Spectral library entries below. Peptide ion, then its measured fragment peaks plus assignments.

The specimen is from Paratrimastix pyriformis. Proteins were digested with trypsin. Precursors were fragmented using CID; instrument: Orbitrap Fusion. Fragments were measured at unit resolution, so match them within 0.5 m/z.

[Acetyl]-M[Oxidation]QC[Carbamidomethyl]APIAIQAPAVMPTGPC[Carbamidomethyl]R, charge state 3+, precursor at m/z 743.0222
268.15   88
344.33   127 "y6^2"
376.19   109
458.16   246
468.58   87
472.07   140
472.90   94
477.29   335
478.04   140
490.23   88
533.13   94
536.40   112
543.42   999 "y10^2"
549.18   231 "b4"
563.20   98
571.99   472 "b10^2"
578.79   233 "y11^2"
579.47   136
590.13   98
594.33   101
610.61   130
611.22   132
641.13   116
642.51   122
656.16   249 "b12^2"
665.38   96
676.64   148
680.38   225
687.34   946 "y6"
688.39   447 "y6+i"
690.23   94
699.16   93
705.58   386 "b13^2"
711.72   263
713.11   90
721.13   89
725.11   214
727.33   99
731.85   514
734.44   394
771.30   119
778.55   101
811.15   209
812.89   96
818.38   455 "y7"
819.34   102 "y7+i"
830.33   182 "b7"
831.33   118 "b7+i"
840.21   545 "y16^2"
840.91   126
861.49   163
875.98   276
917.47   134 "y8"
918.91   120
953.51   281
954.47   92
955.79   210 "y18^2"
992.65   125
1020.07   399
1085.56   779 "y10"
1086.59   419 "y10+i"
1087.54   118
1142.48   310 "b10"
1143.51   244 "b10+i"
How sure: 0.99

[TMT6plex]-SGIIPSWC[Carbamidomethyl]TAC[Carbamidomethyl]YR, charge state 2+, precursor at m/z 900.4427
317.32   47 "b1"
346.24   23 "a2"
356.30   11
374.23   134 "b2"
374.96   12
458.65   12
459.34   190 "a3"
460.35   15
481.24   12
486.34   38
487.27   427 "b3"
488.19   20 "b3+i"
556.43   24
569.19   13
572.37   86 "a4"
582.36   11
599.19   12
600.37   428 "b4"
601.35   43 "b4+i"
670.25   21 "y5"
784.52   23 "b6"
813.27   14
830.48   37 "y6"
836.47   24
845.85   11
854.99   87
878.72   67
882.41   16
885.49   16
891.38   93 "p-18^2"
892.05   21
942.62   18
970.56   19
1016.31   28 "y7"
1103.54   44 "y8"
1109.47   19
1130.61   24 "b8"
1140.65   10
1156.58   11
1182.55   15
1183.58   50 "y9-17"
1200.62   999 "y9"
1201.89   145
1203.79   15
1231.74   20 "b9"
1302.76   19 "b10"
1313.74   204 "y10"
1314.73   25 "y10+i"
1426.78   25 "y11"
1462.74   16
1483.95   75 "y12"
1570.78   43
1625.88   20 "b12"
1642.01   25
1642.83   34
1643.84   85
1644.86   71
1645.81   34
1646.80   13
How sure: 0.99

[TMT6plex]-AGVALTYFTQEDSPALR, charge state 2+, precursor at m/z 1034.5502
301.40   39 "b1"
358.22   111 "b2"
429.41   99 "a3"
456.31   109 "y4"
457.35   235 "b3"
513.24   64
528.21   290 "b4"
529.13   36 "b4+i"
543.28   841 "y5"
544.29   52 "y5+i"
613.41   71 "a5"
641.49   330 "b5"
658.40   106 "y6"
698.36   64
724.40   96 "b6-18"
742.38   256 "b6"
787.28   89 "y7"
887.40   114 "b7-18"
889.16   39
905.52   114 "b7"
906.71   41 "b7+i"
915.58   110 "y8"
938.67   40
985.22   44
999.72   48 "y9-17"
1001.59   50
1010.87   65
1012.86   329
1013.72   41
1016.53   229 "y9"
1017.63   41 "y9+i"
1019.50   67
1024.47   51
1025.53   185 "p-18^2"
1026.22   90
1052.64   88 "b8"
1053.39   37
1153.53   97 "b9"
1154.32   71
1163.65   266 "y10"
1164.55   90 "y10+i"
1264.83   51 "b10-17"
1281.76   61 "b10"
1326.80   280 "y11"
1327.78   36 "y11+i"
1410.79   145 "b11"
1427.83   479 "y12"
1428.83   87 "y12+i"
1525.93   999 "b12"
1527.11   184 "b12+i"
1540.89   237 "y13"
1611.85   309 "y14"
1612.84   236
1613.85   71
1768.00   134 "y16"
1769.13   48 "y16+i"
1894.16   62 "b16"
1894.95   39
1895.94   38
1910.00   39
1911.40   37
1912.18   38
1913.13   111
1914.06   136
How sure: 0.99